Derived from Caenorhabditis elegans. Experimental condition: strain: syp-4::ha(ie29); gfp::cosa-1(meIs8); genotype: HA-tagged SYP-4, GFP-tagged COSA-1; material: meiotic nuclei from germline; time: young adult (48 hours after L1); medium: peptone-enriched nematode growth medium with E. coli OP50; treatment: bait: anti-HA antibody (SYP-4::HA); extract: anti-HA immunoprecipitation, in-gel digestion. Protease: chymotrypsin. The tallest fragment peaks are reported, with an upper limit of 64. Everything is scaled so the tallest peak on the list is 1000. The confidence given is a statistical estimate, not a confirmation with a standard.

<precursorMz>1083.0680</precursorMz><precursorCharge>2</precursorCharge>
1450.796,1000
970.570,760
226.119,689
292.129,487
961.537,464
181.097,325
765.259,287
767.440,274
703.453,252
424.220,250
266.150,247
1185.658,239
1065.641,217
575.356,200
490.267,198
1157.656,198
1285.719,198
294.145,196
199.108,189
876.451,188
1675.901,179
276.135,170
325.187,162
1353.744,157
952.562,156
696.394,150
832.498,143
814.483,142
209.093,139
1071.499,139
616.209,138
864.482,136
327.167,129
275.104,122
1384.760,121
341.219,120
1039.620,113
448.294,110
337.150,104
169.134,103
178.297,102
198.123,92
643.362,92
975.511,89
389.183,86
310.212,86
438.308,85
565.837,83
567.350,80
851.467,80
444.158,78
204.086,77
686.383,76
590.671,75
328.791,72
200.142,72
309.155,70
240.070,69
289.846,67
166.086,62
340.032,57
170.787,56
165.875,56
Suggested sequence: YQPTPQPPAPIVKEEPVQF
ID confidence: very high
Other possibilities: -
Error: +0.5 ppm
Backbone bonds with an ion: 10 of 18
Precursor neutral mass: 2164.121 Da
Stretches of unproven order: Y1-Q2, T4-Q6, P8-A9, P10-I11, K13-E15, P16-V17
Fragment ions: y1 = 166.086, y2 = 294.145, y4 = 490.267, y7 = 876.451, y8 = 975.511, y10 = 1185.658, y12 = 1353.744, y13 = 1450.796, b2 = 292.129, b3 = 389.183, y2-H2O = 276.135, b2-NH3 = 275.104, internal PPA = 266.150, internal QPT-H2O = 309.155, internal PIV = 310.212, internal PVQ = 325.187, internal QPT = 327.167, internal QPTP = 424.220, internal PIVK = 438.308, internal PIVKE = 567.350, internal PPAPIV = 575.356, internal PIVKEE = 696.394